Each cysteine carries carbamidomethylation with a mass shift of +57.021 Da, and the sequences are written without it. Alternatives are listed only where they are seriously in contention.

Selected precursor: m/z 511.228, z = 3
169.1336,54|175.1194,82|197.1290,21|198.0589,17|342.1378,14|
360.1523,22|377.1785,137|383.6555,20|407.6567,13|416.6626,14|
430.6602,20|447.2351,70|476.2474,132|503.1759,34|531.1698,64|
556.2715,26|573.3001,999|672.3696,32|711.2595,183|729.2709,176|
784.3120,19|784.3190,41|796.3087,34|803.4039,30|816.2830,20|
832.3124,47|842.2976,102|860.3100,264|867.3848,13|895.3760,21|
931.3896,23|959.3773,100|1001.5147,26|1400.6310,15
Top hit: MM(+15.99)DHPTMVPVSDR
Certainty: 80%
Competing matches: M(+15.99)MDHPTMVPVSDR [20%]
Positional isomers that this scan does not fully resolve.
Protein match: RNA helicase (LOC113495046, A0A7E5VM76)
Taxon: Trichoplusia ni
Annotated peaks under the best match: 169.13 (internal VP-28); 175.12 (y1); 197.13 (internal VP); 360.15 (y3-17); 377.18 (y3); 430.66 (b7^2); 476.25 (y4); 503.18 (a4); 531.17 (b4); 556.27 (y5-17); 573.30 (y5); 672.37 (y6); 711.26 (b6-18); 729.27 (b6); 796.31 (b7-64); 803.40 (y7); 832.31 (a7); 842.30 (b7-18); 860.31 (b7); 895.38 (b8-64); 931.39 (a8); 959.38 (b8); 1001.51 (y9); 1400.63 (y12)

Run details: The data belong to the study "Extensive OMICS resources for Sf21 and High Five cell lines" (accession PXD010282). Organisms in this study: Spodoptera frugiperda and Trichoplusia ni. Experimental condition: strain: High Five; material: cells; extract: tryptic peptides, high pH reversed-phase prefractionated; method: MaxQuant Andromeda peak list, HCD FTMS. The proteins were cleaved with trypsin. Multiply charged fragments may be listed at their singly charged m/z, since the data were charge-deconvoluted.